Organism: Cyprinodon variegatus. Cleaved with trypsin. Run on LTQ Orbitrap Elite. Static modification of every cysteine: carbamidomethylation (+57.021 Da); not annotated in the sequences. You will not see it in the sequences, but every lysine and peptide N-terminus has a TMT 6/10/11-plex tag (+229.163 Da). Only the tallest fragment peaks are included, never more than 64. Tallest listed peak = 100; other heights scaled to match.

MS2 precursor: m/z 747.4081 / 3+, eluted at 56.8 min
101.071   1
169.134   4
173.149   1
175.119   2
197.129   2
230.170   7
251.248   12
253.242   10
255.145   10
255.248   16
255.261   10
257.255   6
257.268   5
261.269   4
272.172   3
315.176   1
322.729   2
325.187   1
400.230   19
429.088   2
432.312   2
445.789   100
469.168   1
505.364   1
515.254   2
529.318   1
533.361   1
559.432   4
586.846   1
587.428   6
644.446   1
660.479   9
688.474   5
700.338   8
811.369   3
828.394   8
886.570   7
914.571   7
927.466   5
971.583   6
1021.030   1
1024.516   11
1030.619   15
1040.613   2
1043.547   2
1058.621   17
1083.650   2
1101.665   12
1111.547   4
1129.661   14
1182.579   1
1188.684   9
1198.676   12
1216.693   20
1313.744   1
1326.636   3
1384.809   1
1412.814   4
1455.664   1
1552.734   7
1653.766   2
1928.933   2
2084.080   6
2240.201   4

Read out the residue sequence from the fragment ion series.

The neutral mass is 2239.202 Da for the 3+ precursor at m/z 747.4081.

y ions in order from the C-terminus, measured from water plus a proton (19.018):
y1 175.119: +156.101 = R
y2 272.172: +97.053 = P
y 400.230: +128.058 = possibly Q, or A + G
y 515.254: +115.024 = D
y 700.338: +185.084 = possibly A + N, or G + Q
y 828.394: +128.056 = Q
y 927.466: +99.072 = V
y 1024.516: +97.050 = P
y 1111.547: +87.031 = S
y 1182.579: +71.032 = A
y 1326.636: +144.057 = possibly G + S
y 1552.734: +226.098 = possibly E + P
Subtract the last y ion from the whole peptide (MH+): 687.48 = possibly K(+229.16) + T, after taking off the terminal +229.16

b series, reading in from the N-terminus, initial value a proton (1.007):
b1 587.428: +586.421 = K(+229.16) with the terminal +229.16
b2 688.474: +101.046 = T
b4 914.571: +226.097 = possibly E + P
b5 971.583: +57.012 = G
b6 1058.621: +87.038 = S
b7 1129.661: +71.040 = A
b8 1216.693: +87.032 = S
b9 1313.744: +97.051 = P
b10 1412.814: +99.070 = V

Result: KT[gap 226.097]GSASPVQ[gap 185.084]D[gap 128.058]PR, incomplete where a mass is shown.

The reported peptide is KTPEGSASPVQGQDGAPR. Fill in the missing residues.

226.097: PE, 226.095 by calculation
185.084: GQ, 185.080 by calculation
128.058: GA, 128.059 by calculation
Peptide mass: 2239.196 Da (calculated).

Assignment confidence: confident
Fragment matches:
b8: 1216.693
y4: 400.230
b6: 1058.621
b7: 1129.661
b8-H2O: 1198.676
a7: 1101.665
y10: 1024.516
y2-NH3: 255.145
a2: 660.479
y7: 700.338
y8: 828.394
a4: 886.570
tag ion: 230.170
y16: 1552.734
b4: 914.571
b1: 587.428
b5: 971.583
b2: 688.474
y9: 927.466
int(PV-CO): 169.134
y11: 1111.547
a1: 559.432
b10: 1412.814
parent: 2240.201
y8-NH3: 811.369
y2: 272.172
y14: 1326.636
y1: 175.119
int(PV): 197.129
b6-H2O: 1040.613
y5: 515.254
int(PVQ): 325.187
imm Q: 101.071
b9: 1313.744
y12: 1182.579